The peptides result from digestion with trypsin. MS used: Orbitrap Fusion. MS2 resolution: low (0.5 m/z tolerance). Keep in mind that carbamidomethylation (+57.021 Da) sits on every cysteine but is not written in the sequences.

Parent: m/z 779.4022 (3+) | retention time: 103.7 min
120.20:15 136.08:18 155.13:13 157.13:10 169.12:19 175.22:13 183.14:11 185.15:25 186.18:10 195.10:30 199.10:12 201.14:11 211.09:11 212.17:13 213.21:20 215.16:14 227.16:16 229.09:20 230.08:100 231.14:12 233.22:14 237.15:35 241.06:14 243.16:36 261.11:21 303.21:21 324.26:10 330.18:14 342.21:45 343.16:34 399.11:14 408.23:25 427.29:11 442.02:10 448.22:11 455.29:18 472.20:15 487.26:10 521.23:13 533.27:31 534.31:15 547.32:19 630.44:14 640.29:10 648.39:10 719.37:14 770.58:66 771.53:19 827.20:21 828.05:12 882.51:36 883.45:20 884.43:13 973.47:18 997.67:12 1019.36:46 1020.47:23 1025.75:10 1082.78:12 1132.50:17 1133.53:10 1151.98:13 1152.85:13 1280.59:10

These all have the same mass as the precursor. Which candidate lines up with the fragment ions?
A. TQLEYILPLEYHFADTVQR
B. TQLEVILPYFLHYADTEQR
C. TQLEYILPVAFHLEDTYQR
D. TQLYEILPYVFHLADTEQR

Answer: B (TQLEVILPYFLHYADTEQR). Ion types: b and y; matched: 9 for A, 17 for B, 9 for C and 9 for D.

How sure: confident
Fragment assignments:
120.20: F immonium
136.08: Y immonium
157.13: y1-H2O
175.22: y1
212.17: b2-H2O
230.08: b2
303.21: y2
472.20: b4
533.27: y4
640.29: y10²⁺
648.39: y5
719.37: y6
770.58: y12²⁺
827.20: y13²⁺
882.51: y7
997.67: y16²⁺
1019.36: y8
1020.47: y8 isotope
1132.50: y9
1133.53: y9 isotope